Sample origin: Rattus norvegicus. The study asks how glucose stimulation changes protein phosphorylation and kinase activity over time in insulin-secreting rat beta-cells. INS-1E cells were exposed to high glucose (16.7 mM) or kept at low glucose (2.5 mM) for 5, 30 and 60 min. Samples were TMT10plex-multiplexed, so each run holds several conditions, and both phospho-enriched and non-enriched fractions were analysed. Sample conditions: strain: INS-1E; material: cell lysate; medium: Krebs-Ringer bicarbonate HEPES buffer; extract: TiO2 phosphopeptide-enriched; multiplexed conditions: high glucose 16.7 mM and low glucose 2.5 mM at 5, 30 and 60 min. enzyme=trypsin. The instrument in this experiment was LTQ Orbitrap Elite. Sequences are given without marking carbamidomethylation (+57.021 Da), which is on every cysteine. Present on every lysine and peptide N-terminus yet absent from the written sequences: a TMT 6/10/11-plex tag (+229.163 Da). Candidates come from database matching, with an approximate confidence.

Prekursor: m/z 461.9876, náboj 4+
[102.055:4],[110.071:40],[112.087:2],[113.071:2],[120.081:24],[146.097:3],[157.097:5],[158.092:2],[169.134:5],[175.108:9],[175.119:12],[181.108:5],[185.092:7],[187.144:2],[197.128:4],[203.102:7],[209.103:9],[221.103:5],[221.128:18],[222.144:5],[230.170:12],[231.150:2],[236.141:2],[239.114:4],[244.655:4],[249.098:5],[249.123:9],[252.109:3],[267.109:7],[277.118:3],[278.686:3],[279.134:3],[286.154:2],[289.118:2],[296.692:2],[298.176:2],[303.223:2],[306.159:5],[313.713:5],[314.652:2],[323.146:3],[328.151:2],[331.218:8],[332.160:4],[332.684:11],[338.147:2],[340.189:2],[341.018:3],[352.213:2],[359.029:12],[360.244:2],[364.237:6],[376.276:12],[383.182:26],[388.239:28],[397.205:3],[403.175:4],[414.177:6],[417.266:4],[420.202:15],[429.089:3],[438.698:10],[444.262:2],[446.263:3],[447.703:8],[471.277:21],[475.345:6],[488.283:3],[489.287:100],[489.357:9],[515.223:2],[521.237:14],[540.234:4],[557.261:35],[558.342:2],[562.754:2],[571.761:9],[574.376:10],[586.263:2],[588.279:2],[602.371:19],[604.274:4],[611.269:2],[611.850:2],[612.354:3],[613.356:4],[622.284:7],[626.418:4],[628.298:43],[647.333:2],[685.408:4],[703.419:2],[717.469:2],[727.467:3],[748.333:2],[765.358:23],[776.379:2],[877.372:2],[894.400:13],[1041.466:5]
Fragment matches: y1 at 175.12, y2 at 306.16, y3 at 420.20, y4 at 557.26, y4 2+ at 279.13, y5 at 628.30, y5 2+ at 314.65, y6 at 765.36, y6 2+ at 383.18, y7 at 894.40, y7 2+ at 447.70, y8 at 1041.47, y8 2+ at 521.24, y9 2+ at 571.76, y10 2+ at 622.28, b1 at 331.22, b2 at 388.24, b3 at 489.29, b4 at 602.37, b5 at 703.42, y1-NH3 at 158.09, y3-NH3 at 403.18, y4-NH3 at 540.23, y5-NH3 at 611.27, y6-NH3 at 748.33, y7-NH3 at 877.37, y7-H2O 2+ at 438.70, y9-H2O 2+ at 562.75, b3-H2O at 471.28, b5-H2O at 685.41, a1 at 303.22, a2 at 360.24, a4 at 574.38, internal TT-CO at 175.11, internal HA-CO at 181.11, internal TT-H2O at 185.09, internal TT at 203.10, internal HA at 209.10, internal TF-CO at 221.13, internal EH-CO at 239.11, internal EH-H2O at 249.10, internal TF at 249.12, internal HN at 252.11, internal EH at 267.11, internal FE at 277.12, internal AHN at 323.15, internal EHA at 338.15, internal FEH at 414.18, internal TFEH at 515.22, imm(E) at 102.06, imm(H) at 110.07, imm(R-NH3) at 112.09, imm(F) at 120.08, whole tag at 230.17
Peptide: TGTITTFEHAHNMR
Confidence: very strong, 99%
Modifications: only the fixed ones
Chemical formula: C76[13C]4H126N23[15N]O24S
Monoisotopic mass: 1843.9202 Da
Mass error: +0.6 ppm
Bond coverage: 13 of 13
Protein: Elongation factor 2 (Eef2, P05197)
Position in protein: 482-495
Neutral mass: 1843.921 Da